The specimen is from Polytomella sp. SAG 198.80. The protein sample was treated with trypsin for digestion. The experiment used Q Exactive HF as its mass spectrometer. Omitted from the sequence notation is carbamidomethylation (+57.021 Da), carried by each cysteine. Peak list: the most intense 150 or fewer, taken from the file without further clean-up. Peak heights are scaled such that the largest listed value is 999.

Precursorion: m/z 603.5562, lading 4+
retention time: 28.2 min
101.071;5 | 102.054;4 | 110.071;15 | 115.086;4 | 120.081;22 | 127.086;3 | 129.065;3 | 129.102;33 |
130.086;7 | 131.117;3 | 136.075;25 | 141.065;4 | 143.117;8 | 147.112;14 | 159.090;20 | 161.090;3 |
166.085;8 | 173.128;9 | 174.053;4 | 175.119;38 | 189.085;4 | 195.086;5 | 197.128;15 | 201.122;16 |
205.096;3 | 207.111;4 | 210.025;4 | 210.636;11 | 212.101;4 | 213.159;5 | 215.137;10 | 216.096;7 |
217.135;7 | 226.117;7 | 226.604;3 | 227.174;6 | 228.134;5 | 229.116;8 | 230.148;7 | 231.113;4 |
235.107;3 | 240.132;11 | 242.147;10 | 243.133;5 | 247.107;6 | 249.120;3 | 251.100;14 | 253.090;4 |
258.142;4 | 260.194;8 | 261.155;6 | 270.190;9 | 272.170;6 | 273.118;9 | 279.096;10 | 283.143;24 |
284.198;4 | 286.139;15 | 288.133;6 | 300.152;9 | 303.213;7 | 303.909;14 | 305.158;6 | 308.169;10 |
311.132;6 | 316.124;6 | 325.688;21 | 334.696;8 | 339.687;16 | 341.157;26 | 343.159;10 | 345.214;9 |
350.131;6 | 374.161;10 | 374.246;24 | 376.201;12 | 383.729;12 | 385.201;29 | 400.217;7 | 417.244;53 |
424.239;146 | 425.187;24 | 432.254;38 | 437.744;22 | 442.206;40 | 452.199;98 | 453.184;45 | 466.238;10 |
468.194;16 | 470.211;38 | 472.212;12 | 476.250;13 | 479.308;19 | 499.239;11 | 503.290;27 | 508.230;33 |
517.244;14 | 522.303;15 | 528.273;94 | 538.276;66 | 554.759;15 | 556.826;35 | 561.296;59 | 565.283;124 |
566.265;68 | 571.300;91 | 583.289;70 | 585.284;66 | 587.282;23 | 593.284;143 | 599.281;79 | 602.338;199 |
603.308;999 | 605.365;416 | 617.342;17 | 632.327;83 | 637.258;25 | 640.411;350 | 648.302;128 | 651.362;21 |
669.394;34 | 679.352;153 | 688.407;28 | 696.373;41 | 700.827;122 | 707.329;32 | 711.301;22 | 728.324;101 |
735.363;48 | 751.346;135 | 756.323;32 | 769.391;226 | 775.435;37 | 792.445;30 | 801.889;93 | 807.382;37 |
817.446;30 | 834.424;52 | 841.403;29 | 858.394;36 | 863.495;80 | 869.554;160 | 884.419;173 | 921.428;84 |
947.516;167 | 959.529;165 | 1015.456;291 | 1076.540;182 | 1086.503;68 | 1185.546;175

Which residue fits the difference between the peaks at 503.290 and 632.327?
Measured gap 129.037 versus residue mass 129.043: a match to glutamate (E).

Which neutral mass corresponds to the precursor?
The expression (m/z − 1.00728) × 4 evaluates to 2410.196 Da.

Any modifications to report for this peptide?
No reportable modification.

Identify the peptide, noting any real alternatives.
QFGHIILTTSQGIMDHEEARK (almost certain, 99%)

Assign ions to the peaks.
101.071 (a1) | 102.054 (Imm-E) | 110.071 (Imm-H) | 120.081 (Imm-F) | 129.102 (y1-H2O) | 130.086 (y1-NH3) | 147.112 (y1) | 161.090 (int TS-CO) | 189.085 (int TS) | 195.086 (int GH) | 197.128 (int LT-H2O) | 205.096 (int FG) | 215.137 (int LT) | 216.096 (int SQ) | 226.604 (b4-H2O²⁺) | 227.174 (int II) | 253.090 (int DH) | 273.118 (int SQG) | 283.143 (b5-H2O²⁺) | 303.213 (y2) | 305.158 (a3) | 308.169 (int GHI) | 316.124 (b3-NH3) | 339.687 (b6-H2O²⁺) | 374.246 (y3) | 376.201 (y6-H2O²⁺) | 385.201 (y6²⁺) | 452.199 (b4-H2O) | 453.184 (b4-NH3) | 470.211 (b4) | 499.239 (y8-H2O²⁺) | 503.290 (y4) | 508.230 (y8²⁺) | 565.283 (b5-H2O) | 566.265 (b5-NH3) | 583.289 (b5) | 593.284 (y10²⁺) | 632.327 (y5) | 648.302 (y11-H2O²⁺) | 679.352 (b6-NH3) | 696.373 (b6) | 700.827 (y12²⁺) | 751.346 (y13²⁺) | 769.391 (y6) | 792.445 (b7-NH3) | 801.889 (y14²⁺) | 884.419 (y7) | 1015.456 (y8) | 1185.546 (y10)

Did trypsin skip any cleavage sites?
1, on the C-terminal side of R20.